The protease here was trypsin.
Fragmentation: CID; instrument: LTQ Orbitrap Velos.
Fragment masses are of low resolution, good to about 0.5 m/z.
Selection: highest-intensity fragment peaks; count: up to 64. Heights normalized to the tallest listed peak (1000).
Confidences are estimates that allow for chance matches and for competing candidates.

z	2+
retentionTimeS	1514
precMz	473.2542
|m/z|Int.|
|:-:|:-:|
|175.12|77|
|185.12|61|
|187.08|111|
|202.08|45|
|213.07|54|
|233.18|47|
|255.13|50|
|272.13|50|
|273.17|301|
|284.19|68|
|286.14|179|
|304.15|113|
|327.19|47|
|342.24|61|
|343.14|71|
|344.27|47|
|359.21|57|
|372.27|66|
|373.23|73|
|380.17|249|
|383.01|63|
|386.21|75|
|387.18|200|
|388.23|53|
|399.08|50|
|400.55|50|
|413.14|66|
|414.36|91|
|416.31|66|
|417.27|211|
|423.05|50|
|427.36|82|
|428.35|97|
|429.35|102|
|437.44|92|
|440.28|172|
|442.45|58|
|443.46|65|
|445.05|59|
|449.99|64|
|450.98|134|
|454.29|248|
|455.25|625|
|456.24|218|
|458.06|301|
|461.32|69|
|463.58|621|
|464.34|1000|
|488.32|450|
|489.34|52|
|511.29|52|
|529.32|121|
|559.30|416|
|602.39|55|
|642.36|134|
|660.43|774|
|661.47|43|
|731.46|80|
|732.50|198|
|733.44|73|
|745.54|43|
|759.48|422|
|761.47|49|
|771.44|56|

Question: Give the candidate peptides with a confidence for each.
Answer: GEVTAAIER
Conf.: 99%

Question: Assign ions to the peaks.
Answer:
175.12 → y1
187.08 → b2
286.14 → b3
304.15 → y2
359.21 → a4
380.17 → y7++
387.18 → b4
388.23 → b4 13C
417.27 → y3
440.28 → b5-H2O
464.34 → p-H2O++
488.32 → y4
489.34 → y4 13C
511.29 → b6-H2O
529.32 → b6
559.30 → y5
642.36 → b7
660.43 → y6
661.47 → y6 13C
759.48 → y7
771.44 → b8

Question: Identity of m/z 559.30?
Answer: m/z 559.30 is identified as y5, representing the last 5 residues (AAIER), charge 1+.

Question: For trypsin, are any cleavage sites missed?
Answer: Missed cleavages: none.